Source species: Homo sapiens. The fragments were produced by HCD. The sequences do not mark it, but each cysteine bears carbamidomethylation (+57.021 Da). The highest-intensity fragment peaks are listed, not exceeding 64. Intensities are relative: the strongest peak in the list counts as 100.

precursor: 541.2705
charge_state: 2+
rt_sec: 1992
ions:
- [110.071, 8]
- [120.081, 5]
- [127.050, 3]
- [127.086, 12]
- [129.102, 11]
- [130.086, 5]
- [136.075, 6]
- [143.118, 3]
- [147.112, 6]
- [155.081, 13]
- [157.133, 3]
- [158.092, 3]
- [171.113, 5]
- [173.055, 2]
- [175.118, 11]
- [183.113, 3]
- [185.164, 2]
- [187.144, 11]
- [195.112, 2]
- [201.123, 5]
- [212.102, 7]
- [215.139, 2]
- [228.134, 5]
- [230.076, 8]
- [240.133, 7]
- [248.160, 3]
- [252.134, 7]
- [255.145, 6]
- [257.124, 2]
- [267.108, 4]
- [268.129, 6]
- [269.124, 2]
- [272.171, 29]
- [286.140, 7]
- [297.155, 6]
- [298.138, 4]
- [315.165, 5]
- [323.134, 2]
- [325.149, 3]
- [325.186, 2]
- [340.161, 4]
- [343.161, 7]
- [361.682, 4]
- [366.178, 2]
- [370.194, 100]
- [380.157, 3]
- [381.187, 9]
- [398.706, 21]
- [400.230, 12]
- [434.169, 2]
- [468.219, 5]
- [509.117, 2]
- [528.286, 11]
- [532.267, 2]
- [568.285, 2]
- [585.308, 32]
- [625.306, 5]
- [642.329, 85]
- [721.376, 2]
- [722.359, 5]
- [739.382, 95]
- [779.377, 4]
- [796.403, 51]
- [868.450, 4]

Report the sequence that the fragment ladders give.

The precursor sits at m/z 541.2705 with charge 2+, so the neutral mass is 1080.526 Da.

y fragments, read from the C-terminus, starting with one water and one proton (19.018):
y1 175.118: +156.100 = R
y2 272.171: +97.053 = P
y3 400.230: +128.059 = Q
y4 528.286: +128.056 = Q
y5 585.308: +57.022 = G
y6 642.329: +57.021 = G
y7 739.382: +97.053 = P
y8 796.403: +57.021 = G
Delta (MH+ - last y): 285.13 = perhaps E + R, or V + W (order unknown)

Starting from a proton (1.007), the b series reads from the N-terminus:
b2 173.055: +172.048 = perhaps D + G (order unknown)
b3 286.140: +113.085 = L/I
b4 343.161: +57.021 = G

Partial sequence: (172.048 Da)LGPGGQQPR. Each L may be isoleucine.

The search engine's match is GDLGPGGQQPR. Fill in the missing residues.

GD weighs 172.048, for the gap of 172.048.
The peptide's calculated mass is 1080.531 Da.

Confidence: very high
Fragment assignments: 175.118 y1, 272.171 y2, 400.230 y3, 528.286 y4, 585.308 y5, 642.329 y6, 739.382 y7, 370.194 y7++, 796.403 y8, 398.706 y8++, 173.055 b2, 286.140 b3, 343.161 b4, 158.092 y1-NH3, 255.145 y2-NH3, 568.285 y5-NH3, 625.306 y6-NH3, 722.359 y7-NH3, 361.682 y7-NH3++, 779.377 y8-NH3, 268.129 b3-H2O, 325.149 b4-H2O, 315.165 a4, 532.267 precursor-H2O++, 127.086 int GP-CO, 143.118 int LG-CO, 155.081 int GP, 171.113 int LG, 212.102 int GPG, 257.124 int QQ, 269.124 int GPGG, 325.186 int LGPG, 340.161 int PGGQ, 468.219 int PGGQQ